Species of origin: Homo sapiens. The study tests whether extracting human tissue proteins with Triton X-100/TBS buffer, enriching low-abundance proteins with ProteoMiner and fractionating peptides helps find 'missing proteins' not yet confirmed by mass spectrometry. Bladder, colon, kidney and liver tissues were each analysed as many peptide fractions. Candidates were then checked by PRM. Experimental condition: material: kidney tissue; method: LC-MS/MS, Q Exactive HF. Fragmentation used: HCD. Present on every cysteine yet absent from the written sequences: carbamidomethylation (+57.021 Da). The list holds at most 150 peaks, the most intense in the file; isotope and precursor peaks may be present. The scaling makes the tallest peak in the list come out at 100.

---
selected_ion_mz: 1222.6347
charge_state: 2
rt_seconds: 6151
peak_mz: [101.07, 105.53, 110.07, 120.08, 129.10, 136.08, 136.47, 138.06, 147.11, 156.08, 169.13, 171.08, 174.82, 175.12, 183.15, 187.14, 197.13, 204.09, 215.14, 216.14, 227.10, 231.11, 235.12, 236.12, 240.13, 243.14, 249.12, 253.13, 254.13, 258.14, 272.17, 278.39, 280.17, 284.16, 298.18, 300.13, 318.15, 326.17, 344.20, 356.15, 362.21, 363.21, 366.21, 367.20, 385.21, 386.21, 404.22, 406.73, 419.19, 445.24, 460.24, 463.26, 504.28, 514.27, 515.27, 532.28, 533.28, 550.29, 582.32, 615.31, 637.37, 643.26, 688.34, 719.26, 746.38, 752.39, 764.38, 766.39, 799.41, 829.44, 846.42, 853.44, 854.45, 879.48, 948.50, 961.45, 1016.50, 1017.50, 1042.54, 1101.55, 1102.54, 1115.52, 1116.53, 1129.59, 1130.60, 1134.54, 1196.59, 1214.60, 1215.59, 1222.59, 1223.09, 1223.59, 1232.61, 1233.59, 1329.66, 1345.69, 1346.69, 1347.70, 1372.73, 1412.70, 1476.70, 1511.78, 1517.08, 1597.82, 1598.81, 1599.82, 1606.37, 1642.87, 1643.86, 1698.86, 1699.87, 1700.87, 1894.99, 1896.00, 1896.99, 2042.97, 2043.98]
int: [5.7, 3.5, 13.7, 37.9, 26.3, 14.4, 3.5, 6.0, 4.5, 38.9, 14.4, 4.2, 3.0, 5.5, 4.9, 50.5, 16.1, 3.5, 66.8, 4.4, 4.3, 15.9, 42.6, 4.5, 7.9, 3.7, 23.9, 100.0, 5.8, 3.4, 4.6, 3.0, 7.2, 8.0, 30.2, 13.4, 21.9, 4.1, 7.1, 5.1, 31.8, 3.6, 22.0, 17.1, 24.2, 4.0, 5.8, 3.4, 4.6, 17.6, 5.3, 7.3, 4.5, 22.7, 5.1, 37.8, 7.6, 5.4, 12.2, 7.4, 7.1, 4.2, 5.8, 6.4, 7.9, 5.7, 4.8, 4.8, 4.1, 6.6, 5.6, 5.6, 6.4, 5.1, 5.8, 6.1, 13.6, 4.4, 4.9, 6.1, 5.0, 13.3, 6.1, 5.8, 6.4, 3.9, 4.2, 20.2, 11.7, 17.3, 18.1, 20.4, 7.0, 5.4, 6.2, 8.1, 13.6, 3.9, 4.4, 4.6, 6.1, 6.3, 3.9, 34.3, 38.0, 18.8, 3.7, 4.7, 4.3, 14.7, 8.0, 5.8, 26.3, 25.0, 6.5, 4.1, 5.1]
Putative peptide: TIFTSPVTPEELLYTDATVIPH, probability 0.99
Modifications: none
Calculated monoisotopic mass: 2443.2523 Da
Explained intensity: 64%
Bonds covered: 14 of 21
Protein match: Armadillo repeat-containing protein 8 (ARMC8, Q8IUR7)
Residues: 131-152
Species: Homo sapiens
Measured neutral mass: 2443.255 Da
Identified fragments:
110.07 imm. H
120.08 imm. F
136.08 imm. Y
156.08 y1
187.14 a2
197.13 b2-H2O
215.14 b2
216.14 b2 M+1
227.10 PE internal
231.11 FT-H2O internal
235.12 y2-H2O
236.12 y2-H2O M+1
243.14 EL internal
249.12 FT internal
253.13 y2
254.13 y2 M+1
280.17 PVT-H2O internal
284.16 SPV internal
298.18 PVT internal
344.20 b3-H2O
356.15 PEE internal
362.21 b3
363.21 b3 M+1
366.21 y3
385.21 TSPV internal
386.21 TSPV internal M+1
445.24 b4-H2O
463.26 b4
532.28 b5-H2O
533.28 b5-H2O M+1
550.29 b5
582.32 PEELL internal
637.37 y6
752.39 y7
799.41 y14++
829.44 b8-H2O
853.44 y8
1016.50 y9
1017.50 y9 M+1
1129.59 y10
1130.60 y10 M+1
1597.82 y14
1598.81 y14 M+1
1599.82 y14 M+2
1698.86 y15
1699.87 y15 M+1
1700.87 y15 M+2
1894.99 y17
1896.00 y17 M+1
1896.99 y17 M+2